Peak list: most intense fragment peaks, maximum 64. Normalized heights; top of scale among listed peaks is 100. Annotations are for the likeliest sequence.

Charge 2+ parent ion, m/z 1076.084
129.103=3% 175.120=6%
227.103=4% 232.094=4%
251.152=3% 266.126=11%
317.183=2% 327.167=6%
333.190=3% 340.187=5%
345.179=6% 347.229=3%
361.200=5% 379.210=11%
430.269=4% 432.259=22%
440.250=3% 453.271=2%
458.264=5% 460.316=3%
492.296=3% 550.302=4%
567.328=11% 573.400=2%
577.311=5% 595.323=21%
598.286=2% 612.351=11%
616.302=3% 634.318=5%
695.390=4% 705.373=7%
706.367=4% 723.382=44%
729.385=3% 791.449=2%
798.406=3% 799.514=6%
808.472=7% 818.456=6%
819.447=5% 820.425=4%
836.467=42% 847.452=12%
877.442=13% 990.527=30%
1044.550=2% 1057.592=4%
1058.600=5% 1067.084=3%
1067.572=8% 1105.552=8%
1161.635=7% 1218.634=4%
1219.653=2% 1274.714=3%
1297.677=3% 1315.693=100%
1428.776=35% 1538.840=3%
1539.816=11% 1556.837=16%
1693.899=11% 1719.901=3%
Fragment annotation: 175.120 y1, 232.094 b3, 251.152 LH internal, 266.126 HQ internal, 317.183 a4, 327.167 b4-H2O, 333.190 y3, 345.179 b4, 379.210 LHQ internal, 430.269 a5, 432.259 y4, 440.250 b5-H2O, 458.264 b5, 492.296 LLHQ internal, 567.328 a6, 577.311 b6-H2O, 595.323 b6, 616.302 y6-H2O, 634.318 y6, 695.390 a7, 705.373 b7-H2O, 723.382 b7, 808.472 a8, 818.456 b8-H2O, 819.447 b8-NH3, 820.425 y8, 836.467 b8, 847.452 y16^2, 877.442 y9, 990.527 y10, 1067.084 precursor-H2O^2, 1067.572 precursor-NH3^2, 1105.552 y11, 1161.635 b11, 1218.634 y12, 1274.714 b12, 1297.677 y13-H2O, 1315.693 y13, 1428.776 y14, 1539.816 y15-NH3, 1556.837 y15, 1693.899 y16, 1719.901 b17
Top hit: SGSLLHQLPLDIGSVSDVSAR (prob. 99%)
Elemental formula: C92H155N27O32 | Calculated mass: 2150.1331 Da | Intensity explained: 87%

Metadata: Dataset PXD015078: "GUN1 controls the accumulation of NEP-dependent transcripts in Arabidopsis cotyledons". The sample originates from Arabidopsis thaliana. Digestion enzyme: trypsin. Tandem mass spectra were obtained on Q Exactive.